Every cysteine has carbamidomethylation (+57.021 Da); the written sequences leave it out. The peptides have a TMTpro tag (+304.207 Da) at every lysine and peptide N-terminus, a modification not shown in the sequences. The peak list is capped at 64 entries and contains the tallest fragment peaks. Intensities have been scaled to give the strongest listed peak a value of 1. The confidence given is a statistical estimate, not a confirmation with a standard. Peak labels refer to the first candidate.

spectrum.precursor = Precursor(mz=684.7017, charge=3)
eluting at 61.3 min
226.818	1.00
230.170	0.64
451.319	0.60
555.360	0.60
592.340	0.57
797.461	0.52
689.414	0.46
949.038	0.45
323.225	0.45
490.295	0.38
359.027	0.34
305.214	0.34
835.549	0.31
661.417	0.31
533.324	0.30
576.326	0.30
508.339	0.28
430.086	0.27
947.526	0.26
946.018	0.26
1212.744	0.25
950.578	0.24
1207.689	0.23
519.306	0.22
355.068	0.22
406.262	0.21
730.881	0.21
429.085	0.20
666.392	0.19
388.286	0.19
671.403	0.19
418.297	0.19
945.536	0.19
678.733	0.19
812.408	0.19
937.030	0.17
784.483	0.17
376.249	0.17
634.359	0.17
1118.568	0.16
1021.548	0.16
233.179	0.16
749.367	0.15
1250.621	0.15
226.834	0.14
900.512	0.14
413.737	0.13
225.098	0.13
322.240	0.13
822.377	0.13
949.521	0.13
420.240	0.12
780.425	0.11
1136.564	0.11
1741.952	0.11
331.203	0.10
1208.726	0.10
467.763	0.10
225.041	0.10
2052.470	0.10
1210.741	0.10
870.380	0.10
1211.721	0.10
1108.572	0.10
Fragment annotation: 555.36 y5, 797.46 y7 +NQ, 467.76 y8++ +H, 1021.55 y9 +S, 1250.62 y11 +ND, 730.88 y13++ +PL, 406.26 b1 +T, 592.34 b2 +W, 1118.57 b7, 749.37 b10++ +HNQ, 666.39 y6-NH3, 305.21 whole tag
Proposed peptides:
* TWPLNDSHNQPAIVR: 99%
PTMs: only the fixed ones
Formula: C85[13C]7H143N25[15N]2O26
Calculated mass: 2051.0873 Da
Precursor error: -2.0 ppm
Matched intensity: 22%
Species: Bdellovibrio bacteriovorus

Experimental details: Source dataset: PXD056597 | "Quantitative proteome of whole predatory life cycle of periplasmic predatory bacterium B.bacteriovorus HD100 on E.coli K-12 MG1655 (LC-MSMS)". This sample is of Bdellovibrio bacteriovorus HD100 origin. The peptides come from proteins digested with trypsin. These spectra were measured on Orbitrap Fusion Lumos.